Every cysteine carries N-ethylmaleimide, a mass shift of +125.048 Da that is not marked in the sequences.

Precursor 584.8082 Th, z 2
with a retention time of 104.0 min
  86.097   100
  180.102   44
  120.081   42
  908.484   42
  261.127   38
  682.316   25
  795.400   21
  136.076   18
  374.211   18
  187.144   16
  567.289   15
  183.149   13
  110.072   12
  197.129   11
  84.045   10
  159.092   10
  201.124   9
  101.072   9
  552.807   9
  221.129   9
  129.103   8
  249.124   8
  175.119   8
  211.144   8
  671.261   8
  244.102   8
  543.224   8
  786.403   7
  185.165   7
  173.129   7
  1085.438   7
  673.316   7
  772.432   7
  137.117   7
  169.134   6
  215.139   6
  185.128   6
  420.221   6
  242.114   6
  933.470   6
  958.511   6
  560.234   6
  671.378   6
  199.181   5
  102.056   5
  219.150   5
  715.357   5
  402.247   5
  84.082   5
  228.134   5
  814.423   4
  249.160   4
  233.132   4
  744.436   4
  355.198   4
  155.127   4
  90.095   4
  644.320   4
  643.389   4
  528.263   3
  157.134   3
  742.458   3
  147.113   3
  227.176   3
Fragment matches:
  175.119 y1
  420.221 y4
  567.289 y5
  682.316 y6
  795.400 y7
  908.484 y8
  528.263 y9^2+
  261.127 b2
  374.211 b3
  197.129 b2-CH4SO
  233.132 a2
  552.807 parent-CH4SO^2+
  199.181 int. LI-CO
  227.176 int. LI
  86.097 imm. L/I
  120.081 imm. F
Proposed sequence: LM(+15.99)LIDFGSTR, very strong
PTMs: oxidation on M2
Molecular formula: C51H85N13O16S
Error: +5.2 ppm
Explained intensity: 49%
Bond coverage: 7 of 9
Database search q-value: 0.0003

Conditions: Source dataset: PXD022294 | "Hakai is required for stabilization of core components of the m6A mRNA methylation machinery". The sample was obtained from Drosophila melanogaster. The sample: strain: S2R+; material: cells; silac mix: Hakai knockdown (heavy) vs lacZ control knockdown (light), forward. enzyme=trypsin. Spectra were recorded on Q Exactive Plus using HCD fragmentation.